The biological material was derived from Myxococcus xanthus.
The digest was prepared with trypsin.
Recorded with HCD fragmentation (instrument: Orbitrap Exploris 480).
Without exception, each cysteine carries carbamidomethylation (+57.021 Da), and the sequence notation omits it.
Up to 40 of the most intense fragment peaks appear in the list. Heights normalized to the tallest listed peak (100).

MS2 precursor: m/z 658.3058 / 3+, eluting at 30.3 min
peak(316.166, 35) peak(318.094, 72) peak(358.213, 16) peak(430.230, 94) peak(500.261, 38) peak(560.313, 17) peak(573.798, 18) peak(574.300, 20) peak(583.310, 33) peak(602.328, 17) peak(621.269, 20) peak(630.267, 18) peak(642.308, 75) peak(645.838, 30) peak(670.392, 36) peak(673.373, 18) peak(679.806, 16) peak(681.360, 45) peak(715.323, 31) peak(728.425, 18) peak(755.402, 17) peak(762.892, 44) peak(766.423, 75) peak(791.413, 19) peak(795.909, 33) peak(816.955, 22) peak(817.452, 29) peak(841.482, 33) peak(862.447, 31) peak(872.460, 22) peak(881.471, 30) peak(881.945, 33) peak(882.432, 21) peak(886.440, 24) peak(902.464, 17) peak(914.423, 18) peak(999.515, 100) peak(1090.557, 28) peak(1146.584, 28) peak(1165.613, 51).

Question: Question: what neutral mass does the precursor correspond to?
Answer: It is 1971.896 Da, since (m/z − 1.00728) × 3 gives that value.

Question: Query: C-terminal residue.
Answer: R = arginine.

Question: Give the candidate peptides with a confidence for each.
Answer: SDDMYASIDLAMDKIER
Probability correct: 99%

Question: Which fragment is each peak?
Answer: 318.094 [b3]; 602.328 [y10(2+)]; 645.838 [y11(2+)]; 681.360 [y12(2+)]; 762.892 [y13(2+)]; 791.413 [y6]; 862.447 [y7]; 1090.557 [y9]
Likely co-fragmented peptide: APFPFIPDPEGK (2+), giving 316.166 [b3]; 430.230 [y4]; 642.308 [y6]; 673.373 [b6]; 902.464 [y8]; 999.515 [y9]; 1146.584 [y10]